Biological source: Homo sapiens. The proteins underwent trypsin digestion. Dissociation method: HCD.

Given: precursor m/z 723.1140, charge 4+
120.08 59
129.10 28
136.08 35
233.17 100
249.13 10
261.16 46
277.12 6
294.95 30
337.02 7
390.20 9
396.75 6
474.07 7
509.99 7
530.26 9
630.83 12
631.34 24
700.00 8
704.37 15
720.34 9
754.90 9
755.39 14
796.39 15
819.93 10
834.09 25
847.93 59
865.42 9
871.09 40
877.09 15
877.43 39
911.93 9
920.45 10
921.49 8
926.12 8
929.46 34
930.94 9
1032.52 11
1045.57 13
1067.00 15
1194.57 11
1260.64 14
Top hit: LFEIKEGSQYGETFSQDSNLNLNKK
Assignment confidence: good
Mods: none; Elemental formula: C127H197N33O44; Theoretical neutral mass: 2888.4192 Da; Share of listed intensity explained: 72%; Bond coverage: 11 of 24; Protein match: Zinc finger protein 670 (ZNF670, Q9BS34); Residues: 71-95; Measured neutral mass: 2888.427 Da; Order not fixed by the main ion series: K5-Q9, G11-E12, S15-Q16, D17-N21, L22-K25
Fragment annotation: 1045.57 = y9; 1260.64 = y11; 630.83 = y11^2; 704.37 = y12^2; 754.90 = y13^2; 847.93 = y15^2; 929.46 = y16^2; 796.39 = y21^3; 834.09 = y22^3; 877.09 = y23^3; 926.12 = y24^3; 261.16 = b2; 390.20 = b3; 1032.52 = b9; 1194.57 = b21^2; 129.10 = y1-18; 920.45 = y16-18^2; 233.17 = a2; 249.13 = int. TF; 120.08 = F immonium; 136.08 = Y immonium; 877.43 = y23^3+i